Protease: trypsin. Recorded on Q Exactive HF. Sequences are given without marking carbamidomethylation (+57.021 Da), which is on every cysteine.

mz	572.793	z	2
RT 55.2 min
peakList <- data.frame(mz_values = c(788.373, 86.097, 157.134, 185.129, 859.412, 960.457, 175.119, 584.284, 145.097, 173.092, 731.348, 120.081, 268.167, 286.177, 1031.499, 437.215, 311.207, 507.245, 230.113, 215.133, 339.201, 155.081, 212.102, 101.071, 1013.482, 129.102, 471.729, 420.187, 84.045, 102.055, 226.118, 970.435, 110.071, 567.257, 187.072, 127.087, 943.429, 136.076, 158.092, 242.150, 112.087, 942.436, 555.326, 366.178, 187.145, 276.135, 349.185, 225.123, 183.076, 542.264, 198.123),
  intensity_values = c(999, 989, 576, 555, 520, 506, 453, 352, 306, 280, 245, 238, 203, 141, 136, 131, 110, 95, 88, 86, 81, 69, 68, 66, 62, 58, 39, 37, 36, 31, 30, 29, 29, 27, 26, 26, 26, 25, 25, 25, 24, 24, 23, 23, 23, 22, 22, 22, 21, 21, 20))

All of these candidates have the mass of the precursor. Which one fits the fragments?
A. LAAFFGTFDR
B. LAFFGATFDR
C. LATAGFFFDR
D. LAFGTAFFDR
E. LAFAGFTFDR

Option C. The number of matched b and y ions is 5 for A, 5 for B, 11 for C, 6 for D and 5 for E.

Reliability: secure
Labelled peaks: 86.097 Imm-L/I, 112.087 Imm-R-NH3, 120.081 Imm-F, 145.097 internal AT-CO, 155.081 internal AT-H2O, 157.134 a2, 158.092 y1-NH3, 173.092 internal AT, 175.119 y1, 185.129 b2, 212.102 internal TAG-H2O, 230.113 internal TAG, 268.167 b3-H2O, 276.135 internal AGF, 286.177 b3, 339.201 b4-H2O, 366.178 y5++, 420.187 y3-NH3, 437.215 y3, 471.729 y8-H2O++, 507.245 y9-H2O++, 567.257 y4-NH3, 584.284 y4, 731.348 y5, 788.373 y6, 859.412 y7, 943.429 y8-NH3, 960.457 y8, 1013.482 y9-H2O, 1031.499 y9